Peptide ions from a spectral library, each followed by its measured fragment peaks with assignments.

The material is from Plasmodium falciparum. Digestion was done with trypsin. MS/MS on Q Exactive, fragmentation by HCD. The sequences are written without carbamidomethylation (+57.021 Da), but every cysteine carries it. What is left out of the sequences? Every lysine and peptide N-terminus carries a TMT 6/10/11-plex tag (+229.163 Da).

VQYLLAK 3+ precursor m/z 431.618
(110.072,3); (119.049,3); (120.081,3); (136.076,59) (Y immonium); (146.060,2); (157.134,3);
(173.150,2); (174.055,2); (175.119,2); (175.157,1); (176.160,3); (186.153,2);
(188.160,2); (199.181,1); (213.196,1); (215.155,2); (229.152,2); (230.170,34) (intact tag);
(232.056,1); (241.191,5); (248.181,6); (301.244,13) (a1); (303.084,2); (312.736,1);
(317.203,1); (328.254,2); (329.239,36) (b1); (330.271,1); (331.255,2); (332.072,1);
(340.260,3); (346.265,10); (359.249,1) (y1-NH3); (376.276,40) (y1); (404.226,1); (429.303,9) (a2);
(447.313,59) (y2); (457.297,100) (b2); (560.397,27) (y3); (592.366,25) (a3); (620.361,43) (b3); (673.481,1) (y4);
(705.450,4) (a4); (733.445,8) (b4)
P(correct): 99%

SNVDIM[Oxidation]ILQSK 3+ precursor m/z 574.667
(110.072,8); (120.081,5); (136.076,2); (163.050,1); (169.134,4); (171.076,2);
(173.150,2); (176.160,1); (180.102,4); (188.160,2); (197.129,1); (199.071,1);
(199.181,3); (201.123,1); (225.123,1); (230.170,26) (intact tag); (232.158,2) (y2++); (233.132,6) (int. IM[Oxidation]-CO);
(242.150,2) (int. LQ); (243.150,1); (248.181,13); (261.127,3) (int. IM[Oxidation]); (265.660,1); (287.182,4) (y3-H2O++);
(301.244,1); (317.202,3) (b1); (323.174,6); (329.239,1); (356.713,2); (374.211,1) (int. IM[Oxidation]I);
(376.276,24) (y1); (379.716,2); (403.251,1) (a2); (412.229,1); (421.235,4); (431.245,13) (b2);
(445.298,2) (y2-H2O); (453.234,2); (462.305,1); (463.308,39) (y2); (463.779,7); (502.319,7) (a3);
(515.303,1); (530.314,12) (b3); (547.340,2); (556.330,1); (590.364,1); (591.367,30) (y3);
(607.329,2); (617.346,2) (a4); (644.336,3); (645.341,100) (b4); (662.367,1); (669.413,2);
(704.451,12) (y4); (730.430,4) (a5); (758.425,41) (b5); (813.467,1); (817.535,3) (y5); (841.462,13) (b6-CH4SO);
(887.451,1) (b6-H2O); (905.461,17) (b6); (954.546,2) (b7-CH4SO); (1018.545,1) (b7)
P(correct): 99%

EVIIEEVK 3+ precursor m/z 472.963
(110.072,3); (120.081,3); (136.076,1); (167.082,2); (172.087,2); (173.150,3);
(175.156,1); (176.160,2); (183.113,10); (186.153,2); (188.160,2); (195.077,2);
(201.124,4); (211.108,1); (213.087,2); (213.895,2); (215.139,3) (int. IE-CO); (229.167,2);
(230.170,33) (intact tag); (231.098,3) (int. EE-CO); (238.176,2) (y2++); (241.082,6) (int. EE-H2O); (243.134,5) (int. IE); (248.181,5);
(259.093,5) (int. EE); (294.145,1); (315.259,2); (331.218,8) (a1); (331.254,2); (343.254,2);
(358.208,2); (359.213,52) (b1); (359.248,2) (y1-NH3); (375.272,3); (376.276,89) (y1); (386.260,2);
(409.292,3); (430.287,22) (a2); (457.278,4); (457.298,4); (458.267,2); (458.281,100) (b2);
(475.344,35) (y2); (527.376,1); (543.371,13) (a3); (570.361,2); (570.383,1); (571.366,78) (b3);
(586.377,6) (y3-H2O); (602.444,1); (604.387,18) (y3); (656.455,3) (a4); (684.450,17) (b4); (697.409,2);
(715.419,6) (y4-H2O); (733.430,10) (y4); (785.497,2) (a5); (813.492,10) (b5); (942.532,1) (b6)
P(correct): 99%

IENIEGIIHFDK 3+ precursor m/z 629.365
(110.072,100) (H immonium); (110.073,2); (116.071,2); (120.081,7) (F immonium); (136.076,2); (138.066,3);
(143.118,3); (144.102,8); (166.061,7); (172.097,2); (173.150,3); (176.160,3);
(186.153,1); (187.072,3) (int. EG); (188.160,3); (209.103,3); (212.118,2); (216.098,1) (int. EN-CO);
(223.155,4) (int. IH-CO); (226.082,1) (int. EN-H2O); (229.167,2); (230.170,50) (intact tag); (234.124,3); (243.134,3) (int. IE);
(244.093,3) (int. EN); (248.181,15); (251.150,8) (int. IH); (257.140,11) (int. HF-CO); (285.135,10) (int. HF); (300.155,2) (int. IEG);
(315.260,7) (a1); (327.705,2); (329.239,2); (343.254,12) (b1); (350.216,2); (375.272,2);
(376.276,54) (y1); (382.151,2); (388.219,16) (y4++); (400.162,3) (int. HFD); (444.302,2) (a2); (472.297,16) (b2);
(474.277,2) (y2-NH3); (491.303,32) (y2); (558.345,4) (a3); (585.337,2); (586.340,45) (b3); (618.302,1);
(637.368,2); (638.371,49) (y3); (671.429,13) (a4); (699.424,22) (b4); (718.429,1); (775.431,17) (y4);
(800.473,3) (a5); (828.467,20) (b5); (857.494,2) (a6); (868.461,2) (b6-NH3); (884.486,2); (885.488,58) (b6);
(888.515,3) (y5); (970.578,11) (a7); (998.573,18) (b7); (1111.657,5) (b8)
P(correct): 99%